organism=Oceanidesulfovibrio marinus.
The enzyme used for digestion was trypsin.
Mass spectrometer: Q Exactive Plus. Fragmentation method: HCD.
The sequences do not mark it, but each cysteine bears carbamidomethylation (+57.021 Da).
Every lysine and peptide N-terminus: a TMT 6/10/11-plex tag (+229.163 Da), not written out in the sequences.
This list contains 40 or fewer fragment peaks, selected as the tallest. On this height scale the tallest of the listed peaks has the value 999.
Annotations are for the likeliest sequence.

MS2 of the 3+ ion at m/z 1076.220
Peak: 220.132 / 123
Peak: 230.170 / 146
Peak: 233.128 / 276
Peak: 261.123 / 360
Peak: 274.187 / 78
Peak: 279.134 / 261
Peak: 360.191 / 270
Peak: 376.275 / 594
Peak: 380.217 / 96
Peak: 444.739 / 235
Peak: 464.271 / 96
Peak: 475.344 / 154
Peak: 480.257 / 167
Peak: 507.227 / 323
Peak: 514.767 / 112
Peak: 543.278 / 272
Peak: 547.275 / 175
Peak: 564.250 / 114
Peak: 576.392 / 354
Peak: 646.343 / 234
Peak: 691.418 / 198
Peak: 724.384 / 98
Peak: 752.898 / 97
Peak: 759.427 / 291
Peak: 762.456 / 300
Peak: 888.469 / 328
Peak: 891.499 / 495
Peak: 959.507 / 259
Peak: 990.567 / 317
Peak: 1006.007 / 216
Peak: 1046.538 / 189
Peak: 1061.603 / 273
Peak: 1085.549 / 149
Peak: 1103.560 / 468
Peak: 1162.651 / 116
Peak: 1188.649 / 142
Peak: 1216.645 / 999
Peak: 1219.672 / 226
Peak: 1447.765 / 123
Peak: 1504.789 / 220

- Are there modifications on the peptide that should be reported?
  Yes, this peptide carries oxidation on M14.

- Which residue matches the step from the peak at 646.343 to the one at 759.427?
  The step is 113.084; leucine or isoleucine (L/I) has residue mass 113.084 and matches it.

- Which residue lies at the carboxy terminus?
  Lysine, K.

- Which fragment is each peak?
  230.170 whole tag, 233.128 PY-28 internal, 261.123 PY internal, 360.191 PYV internal, 376.275 y(1), 475.344 y(2), 507.227 PYVM[Oxidation] internal, 547.275 b(3), 564.250 PYVM[Oxidation]G internal, 576.392 y(3), 646.343 b(4), 691.418 y(4), 724.384 y(12)^2, 752.898 y(13)^2, 759.427 b(5), 762.456 y(5), 888.469 b(6), 891.499 y(6), 959.507 b(7), 990.567 y(7), 1006.007 y(17)^2, 1046.538 b(8), 1061.603 y(8), 1085.549 b(9)-18, 1103.560 b(9), 1162.651 y(9), 1188.649 a(10), 1216.645 b(10), 1219.672 y(10), 1447.765 y(12), 1504.789 y(13)

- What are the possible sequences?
  AMDVIEASGLPYVM[Oxidation]GPMGTAVEADTVK
Match confidence: 0.99

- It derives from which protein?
  Thiamine-binding protein (DQK91_14970, A0A6P1ZE65), residues 25 to 51.

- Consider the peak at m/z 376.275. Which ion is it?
  The peak at m/z 376.275 comes from y(1), that is, the last residue (K), charge 1+.

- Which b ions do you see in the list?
  b3, b4, b5, b6, b7, b8, b9 and b10.